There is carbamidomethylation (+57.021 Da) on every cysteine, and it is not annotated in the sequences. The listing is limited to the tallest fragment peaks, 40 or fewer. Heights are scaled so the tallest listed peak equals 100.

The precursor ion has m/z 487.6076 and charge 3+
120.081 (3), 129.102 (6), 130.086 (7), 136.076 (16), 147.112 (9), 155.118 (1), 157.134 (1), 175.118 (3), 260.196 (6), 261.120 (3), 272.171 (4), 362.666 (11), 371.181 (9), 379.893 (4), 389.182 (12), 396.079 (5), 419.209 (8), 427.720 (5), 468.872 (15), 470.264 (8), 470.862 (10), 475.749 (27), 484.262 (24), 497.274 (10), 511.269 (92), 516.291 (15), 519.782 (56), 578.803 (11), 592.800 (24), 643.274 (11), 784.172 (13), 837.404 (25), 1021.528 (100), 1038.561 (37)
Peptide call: (+26)-KGEREDLIAYLK - strong
Modified residues: an acetaldehyde adduct on the N-terminus | Mass error: -1.7 ppm | Share of listed intensity explained: 79% | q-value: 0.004 | Measured neutral mass: 1459.801 Da | Stretches of unproven order: G2-D6
Assigned peaks: 129.102 y1-H2O, 130.086 y1-NH3, 136.076 Y immonium, 147.112 y1, 155.118 b1, 260.196 y2, 362.666 b6-NH3++, 371.181 b6++, 419.209 b7-NH3++, 427.720 b7++, 475.749 b8-NH3++, 484.262 b8++, 511.269 b9-NH3++, 519.782 b9++, 592.800 b10-NH3++, 837.404 b7-NH3, 1021.528 b9-NH3, 1038.561 b9

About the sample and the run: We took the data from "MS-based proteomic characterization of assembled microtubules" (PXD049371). Biological source: Bos taurus. Recorded for this sample: material: assembled microtubules from brain tubulin; treatment: assembly with GDP-tubulin. Digestion protease: trypsin. Instrument: Q Exactive HF.